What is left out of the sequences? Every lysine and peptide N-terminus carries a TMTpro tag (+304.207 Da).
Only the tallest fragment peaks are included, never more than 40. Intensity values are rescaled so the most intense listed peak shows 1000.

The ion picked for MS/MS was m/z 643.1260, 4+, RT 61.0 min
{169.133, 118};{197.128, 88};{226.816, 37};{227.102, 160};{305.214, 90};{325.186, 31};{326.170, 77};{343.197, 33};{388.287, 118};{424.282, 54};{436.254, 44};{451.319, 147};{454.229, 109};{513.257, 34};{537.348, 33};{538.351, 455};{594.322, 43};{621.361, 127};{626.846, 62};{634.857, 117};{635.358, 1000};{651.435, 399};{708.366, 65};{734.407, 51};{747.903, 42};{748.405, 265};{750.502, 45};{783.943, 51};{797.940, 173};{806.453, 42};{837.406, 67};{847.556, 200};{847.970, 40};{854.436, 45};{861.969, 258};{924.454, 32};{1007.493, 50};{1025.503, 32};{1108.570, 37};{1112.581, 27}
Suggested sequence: MGTNEKPEVQPVISK
How sure: 99%
Alternatives: n/a
Mass error: -0.7 ppm
Matched intensity: 81%
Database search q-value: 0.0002
Source protein: Putative Mg chelatase (Bd2797, Q6MJI0)
Location: 219-233
Protein's organism: Bdellovibrio bacteriovorus
Residues whose order the peaks leave open: G2-T3, P7-E8
Ions assigned:
169.13 internal PV-CO
197.13 internal PV
227.10 internal PE
305.21 tag ion
325.19 internal VQP
326.17 internal PEV
424.28 y5²⁺
436.25 b1
451.32 y1
454.23 internal PEVQ
538.35 y2
594.32 b3
626.85 b6-NH3²⁺
635.36 b6²⁺
651.44 y3
708.37 b4
748.41 b8²⁺
750.50 y4
797.94 b9²⁺
837.41 b5
847.56 y5
861.97 b10²⁺

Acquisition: Derived from Bdellovibrio bacteriovorus HD100. Conditions of this sample: strain: HD100 and K-12 MG1655; material: cell pellet; genotype: wild type; medium: Ca/HEPES buffer. Peptides were produced with trypsin as the protease. Instrument for these spectra: Orbitrap Fusion Lumos.